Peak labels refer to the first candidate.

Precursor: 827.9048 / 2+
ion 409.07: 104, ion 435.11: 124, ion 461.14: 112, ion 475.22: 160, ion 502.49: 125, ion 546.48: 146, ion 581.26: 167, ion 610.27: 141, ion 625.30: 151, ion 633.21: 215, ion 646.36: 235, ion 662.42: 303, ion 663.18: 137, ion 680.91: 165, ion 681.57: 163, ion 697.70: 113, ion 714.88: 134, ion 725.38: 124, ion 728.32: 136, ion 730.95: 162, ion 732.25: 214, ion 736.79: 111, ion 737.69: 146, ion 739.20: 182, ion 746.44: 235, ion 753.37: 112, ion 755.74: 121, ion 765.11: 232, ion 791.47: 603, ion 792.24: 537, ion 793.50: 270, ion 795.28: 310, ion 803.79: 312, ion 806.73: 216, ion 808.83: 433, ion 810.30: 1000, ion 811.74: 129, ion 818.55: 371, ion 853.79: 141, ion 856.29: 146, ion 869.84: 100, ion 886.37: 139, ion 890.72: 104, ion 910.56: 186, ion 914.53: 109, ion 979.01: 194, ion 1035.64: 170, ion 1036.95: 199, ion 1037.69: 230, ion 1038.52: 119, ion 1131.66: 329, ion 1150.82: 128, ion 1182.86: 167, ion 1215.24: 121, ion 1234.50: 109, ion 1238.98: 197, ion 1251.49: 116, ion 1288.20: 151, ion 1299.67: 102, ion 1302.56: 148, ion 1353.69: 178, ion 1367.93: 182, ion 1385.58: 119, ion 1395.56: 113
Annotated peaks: 853.79 y7+; 910.56 y8+ +G; 1238.98 y11+ +EAQ; 546.48 b5+; 1131.66 b11+; 914.53 b9-NH3+; 728.32 y13++ or b7-NH3+; 1367.93 y12+ or b13+; 818.55 prec-H2O++
Call: (ac)-ASSEEAQGEVTVHIR (prob. 0.90)
Monoisotopic mass: 1653.7958 Da | Mass error: -0.5 ppm | Explained intensity: 14% | From protein: Uncharacterized protein (KP509_21G029800, A0A8T2S8W3) | Location: 2-16 | Taxon: Ceratopteris richardii | Order taken from the database: A1-E4, A6-Q7, E9-T11, V12-R15

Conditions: Taxonomy: Ceratopteris richardii. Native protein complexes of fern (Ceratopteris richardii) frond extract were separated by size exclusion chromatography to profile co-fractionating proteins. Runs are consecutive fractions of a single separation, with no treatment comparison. Cleavage enzyme: trypsin. The experiment used Orbitrap Fusion as its mass spectrometer. Expect fragment mass errors of up to 0.5 m/z.